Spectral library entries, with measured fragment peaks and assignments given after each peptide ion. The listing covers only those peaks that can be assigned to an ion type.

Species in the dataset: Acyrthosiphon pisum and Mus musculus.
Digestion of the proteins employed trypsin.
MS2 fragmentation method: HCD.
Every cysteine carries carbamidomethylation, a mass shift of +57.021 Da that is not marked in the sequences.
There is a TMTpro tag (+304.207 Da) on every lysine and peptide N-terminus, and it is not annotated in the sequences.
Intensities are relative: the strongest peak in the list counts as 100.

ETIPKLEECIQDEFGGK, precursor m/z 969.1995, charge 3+
120.08 17 F immonium
305.21 37 cleaved tag
406.26 8 a1
434.26 43 b1
451.32 42 y1
508.34 30 y2
535.31 73 b2
565.36 69 y3
589.38 17 b5 2+
620.39 29 a3
630.38 18 b3-H2O
643.45 7 internal IPK
645.92 14 b6 2+
648.39 100 b3
710.44 21 b7 2+
712.43 53 y4
772.49 9 internal PKLE
774.96 22 b8 2+
823.47 13 y5-H2O
841.48 61 y5
854.98 35 b9 2+
901.53 9 internal PKLEE
911.52 14 b10 2+
912.02 19 b10 2+ isotope
956.50 40 y6
963.53 17 prec-NH3 3+
975.55 11 b11 2+
976.05 14 b11 2+ isotope
1033.06 21 b12 2+
1033.56 35 b12 2+ isotope
1067.53 13 y7-NH3
1084.56 30 y7
1097.58 13 b13 2+
1098.08 22 b13 2+ isotope
1129.60 34 y14 2+
1130.11 66 y14 2+ isotope
1177.75 7 b5
1197.65 12 y8
1357.68 11 y9
1486.72 10 y10
Reliability: very strong, 99%

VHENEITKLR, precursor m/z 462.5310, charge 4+
110.07 100 H immonium
158.09 4 y1-NH3
175.12 28 y1
215.14 3 internal IT
271.17 16 b2 2+
305.21 14 cleaved tag
335.70 7 b3 2+
376.29 11 a1
392.72 7 b4 2+
404.28 49 b1
411.28 6 y4 2+
457.24 10 b5 2+
458.28 3 prec-NH3 4+
467.82 6 y5 2+
481.95 6 y9 3+
513.35 3 a2
532.34 5 y6 2+
541.34 10 b2
589.37 13 y7 2+
653.89 15 y8 2+
722.42 6 y9 2+
Reliability: very strong, 99%

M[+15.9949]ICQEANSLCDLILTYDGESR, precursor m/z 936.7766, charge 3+
136.08 53 Y immonium
175.12 38 y1
201.12 14 internal SL
215.14 27 internal LT
258.11 16 internal QE
262.15 20 y2
276.06 22 internal CD
305.21 24 cleaved tag
389.15 22 internal LCD
448.22 55 y4
452.25 25 b1
461.72 13 y8-H2O 2+
563.24 14 y5
565.33 37 b2
725.37 37 b3
726.31 33 y6
827.35 67 y7
853.42 29 b4
922.43 23 y8-H2O
940.44 100 y8
982.47 36 b5
989.50 12 b6-CH4SO
1166.61 15 y10
1236.57 12 b8-H2O
1254.58 12 b8
1281.64 20 y11
1441.66 29 y12
Reliability: very strong, 99%